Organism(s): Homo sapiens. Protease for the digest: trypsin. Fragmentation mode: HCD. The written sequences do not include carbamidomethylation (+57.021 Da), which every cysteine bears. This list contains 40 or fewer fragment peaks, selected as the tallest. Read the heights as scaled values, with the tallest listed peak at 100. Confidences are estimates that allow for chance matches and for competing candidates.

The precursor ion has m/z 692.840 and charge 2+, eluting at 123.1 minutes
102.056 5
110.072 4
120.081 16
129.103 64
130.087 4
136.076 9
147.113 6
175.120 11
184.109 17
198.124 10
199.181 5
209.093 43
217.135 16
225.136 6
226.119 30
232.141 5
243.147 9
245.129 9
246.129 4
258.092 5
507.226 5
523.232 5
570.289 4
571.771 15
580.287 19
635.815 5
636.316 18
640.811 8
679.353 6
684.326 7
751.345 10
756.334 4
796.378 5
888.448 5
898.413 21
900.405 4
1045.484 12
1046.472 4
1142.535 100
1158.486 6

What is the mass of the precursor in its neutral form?
Neutral mass: 1383.665 Da; formula: (m/z − 1.00728) × 2.

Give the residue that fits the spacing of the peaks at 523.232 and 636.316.
For a gap of 113.084, the match is leucine or isoleucine (L/I), with residue mass 113.084.

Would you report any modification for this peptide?
None.

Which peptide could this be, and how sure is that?
1. NKPFFDICTSR (prob. 0.99)

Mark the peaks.
* 120.081 = imm F
* 175.120 = y(1)+
* 225.136 = b(2)-H2O+
* 226.119 = b(2)-NH3+
* 243.147 = b(2)+
* 245.129 = y(2)-NH3+
* 507.226 = int. PFFD
* 523.232 = y(4)+
* 571.771 = y(9)++
* 635.815 = y(10)++
* 636.316 = y(5)+
* 684.326 = parent-NH3++
* 751.345 = y(6)+
* 898.413 = y(7)+
* 1045.484 = y(8)+
* 1142.535 = y(9)+

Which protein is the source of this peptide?
mRNA-capping enzyme (RNGTT, O60942), residues 412 to 422.